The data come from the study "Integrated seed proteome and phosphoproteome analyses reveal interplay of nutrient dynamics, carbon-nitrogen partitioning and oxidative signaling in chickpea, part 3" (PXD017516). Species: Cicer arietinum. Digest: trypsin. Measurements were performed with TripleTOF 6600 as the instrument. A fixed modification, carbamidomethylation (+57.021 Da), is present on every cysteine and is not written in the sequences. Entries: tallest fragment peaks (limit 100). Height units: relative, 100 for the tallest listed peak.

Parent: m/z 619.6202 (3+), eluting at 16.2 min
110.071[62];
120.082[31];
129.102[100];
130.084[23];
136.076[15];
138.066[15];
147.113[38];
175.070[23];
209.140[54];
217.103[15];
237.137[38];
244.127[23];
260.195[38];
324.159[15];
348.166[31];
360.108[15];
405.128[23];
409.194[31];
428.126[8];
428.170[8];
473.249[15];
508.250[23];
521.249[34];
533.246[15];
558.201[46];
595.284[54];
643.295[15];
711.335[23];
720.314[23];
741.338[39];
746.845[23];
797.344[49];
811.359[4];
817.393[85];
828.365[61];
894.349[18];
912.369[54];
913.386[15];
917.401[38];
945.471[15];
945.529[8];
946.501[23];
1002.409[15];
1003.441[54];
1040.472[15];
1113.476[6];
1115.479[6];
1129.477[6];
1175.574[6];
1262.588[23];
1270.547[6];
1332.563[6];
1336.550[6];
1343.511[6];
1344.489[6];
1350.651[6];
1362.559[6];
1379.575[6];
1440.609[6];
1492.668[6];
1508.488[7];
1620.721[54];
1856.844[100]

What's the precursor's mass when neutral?
Applying (m/z − 1.00728) × 3 yields 1855.839 Da.

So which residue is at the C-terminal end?
K, that is, lysine.

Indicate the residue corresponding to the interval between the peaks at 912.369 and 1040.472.
The gap comes to 128.103. The residue that fits is lysine (K), residue mass 128.095.

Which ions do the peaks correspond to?
147.113 = y1, 260.195 = y2, 817.393 = y7, 409.194 = y7²⁺, 945.471 = y8, 473.249 = y8²⁺, 1262.588 = y11, 1620.721 = y15, 237.137 = b2, 508.250 = b5, 595.284 = b6, 797.344 = b8, 912.369 = b9, 1040.472 = b10, 129.102 = y1-H2O, 130.084 = y1-NH3, 1332.563 = y12-NH3, 348.166 = b3-H2O, 894.349 = b9-H2O, 209.140 = a2, 1856.844 = precursor, 175.070 = internal-SS, 244.127 = internal-DK, 405.128 = internal-SSDD, 558.201 = internal-PTEDD, 110.071 = imm(H)

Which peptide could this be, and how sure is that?
HVEAASSDDKPTEDDLK (confidence 99%)

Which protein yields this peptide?
SKP1-like protein (LOC101511190, A0A3Q7K7M8), residues 63 to 79.

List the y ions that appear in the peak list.
y1, y2, y7, y8, y11 and y15.

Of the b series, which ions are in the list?
b2, b5, b6, b8, b9 and b10.